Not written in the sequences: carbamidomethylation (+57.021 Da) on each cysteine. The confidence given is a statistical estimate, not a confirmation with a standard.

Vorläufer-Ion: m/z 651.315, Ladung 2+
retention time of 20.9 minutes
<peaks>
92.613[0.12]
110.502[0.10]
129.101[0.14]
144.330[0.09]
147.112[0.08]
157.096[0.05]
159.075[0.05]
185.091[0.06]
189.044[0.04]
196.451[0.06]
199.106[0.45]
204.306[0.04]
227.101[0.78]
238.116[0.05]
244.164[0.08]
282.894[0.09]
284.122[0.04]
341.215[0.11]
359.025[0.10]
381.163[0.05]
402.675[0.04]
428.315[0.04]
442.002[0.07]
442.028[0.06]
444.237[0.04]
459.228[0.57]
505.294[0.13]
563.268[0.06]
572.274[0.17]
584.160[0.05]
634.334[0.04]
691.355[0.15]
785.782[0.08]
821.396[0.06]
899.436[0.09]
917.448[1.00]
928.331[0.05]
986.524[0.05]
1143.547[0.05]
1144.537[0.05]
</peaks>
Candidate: ASPEPEGEGTVTK
Confidence: high
Modified residues: none | Chemical formula: C54H88N14O23 | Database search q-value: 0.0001 | Protein match: Interferon regulatory factor 2 binding protein 2 (IRF2BP2, A0A671VI52) | Neutral mass: 1300.615 Da | Residues the ladder does not order: A1-S2, P3-E4, P5-E6, G9-T12
Fragment matches:
<peaks>
92.613[0.12] "none"
110.502[0.10] "none"
129.101[0.14] "y1-H2O+"
144.330[0.09] "none"
147.112[0.08] "y1+"
157.096[0.05] "int(SP-CO)"
159.075[0.05] "b2+"
185.091[0.06] "int(SP)"
189.044[0.04] "none"
196.451[0.06] "none"
199.106[0.45] "int(PE-CO)"
204.306[0.04] "none"
227.101[0.78] "int(PE)"
238.116[0.05] "b3-H2O+"
244.164[0.08] "none"
282.894[0.09] "none"
284.122[0.04] "int(PEG)"
341.215[0.11] "none"
359.025[0.10] "none"
381.163[0.05] "none"
402.675[0.04] "none"
428.315[0.04] "none"
442.002[0.07] "none"
442.028[0.06] "none"
444.237[0.04] "none"
459.228[0.57] "y9++"
505.294[0.13] "y5+"
563.268[0.06] "y11-H2O++"
572.274[0.17] "y11++"
584.160[0.05] "none"
634.334[0.04] "y6+"
691.355[0.15] "y7+"
785.782[0.08] "none"
821.396[0.06] "none"
899.436[0.09] "y9-H2O+"
917.448[1.00] "y9+"
928.331[0.05] "none"
986.524[0.05] "none"
1143.547[0.05] "y11+"
1144.537[0.05] "none"
</peaks>

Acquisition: Organism: Sparus aurata. The sample: material: skin mucus; treatment: hypoxia. Cleavage enzyme: trypsin. Measured on Q Exactive.